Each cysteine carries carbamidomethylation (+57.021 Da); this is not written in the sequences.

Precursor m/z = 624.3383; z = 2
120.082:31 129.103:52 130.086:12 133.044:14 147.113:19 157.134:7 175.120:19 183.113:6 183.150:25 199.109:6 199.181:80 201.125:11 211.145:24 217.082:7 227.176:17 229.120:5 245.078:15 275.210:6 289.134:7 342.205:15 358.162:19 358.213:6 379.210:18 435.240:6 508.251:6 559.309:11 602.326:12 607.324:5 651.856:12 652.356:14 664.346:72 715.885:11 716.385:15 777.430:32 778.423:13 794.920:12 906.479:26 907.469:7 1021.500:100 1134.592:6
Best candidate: LIDELGVEGFR
How sure: confident, 99%
PTMs: none | Formula: C56H90N14O18 | Calculated mass: 1246.6558 Da | Mass error: +5.0 ppm | Order taken from the database: G9-F10
Identified fragments: 120.08 immonium F, 175.12 y(1), 199.18 a(2), 201.13 internal ID-CO, 217.08 internal DE-CO, 227.18 b(2), 229.12 internal ID, 245.08 internal DE, 342.21 b(3), 358.16 internal IDE, 379.21 y(3), 508.25 y(4), 607.32 y(5), 664.35 y(6), 777.43 y(7), 906.48 y(8), 1021.50 y(9), 1134.59 y(10)

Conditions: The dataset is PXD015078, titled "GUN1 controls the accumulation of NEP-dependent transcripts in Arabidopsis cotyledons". Derived from Arabidopsis thaliana. Soluble proteins from ground 6 DAS seedlings in HEPES buffer, short SDS-PAGE, in-gel trypsin digestion; nanoLC on a 40 cm C18 column, 60 min gradient, Q Exactive HF DDA (top 30). Experimental condition: strain: Col-0; genotype: wild type; material: seedlings (cotyledons); treatment: none (no lincomycin); time: 6 days after sowing; extract: soluble protein fraction. For digestion, trypsin was used.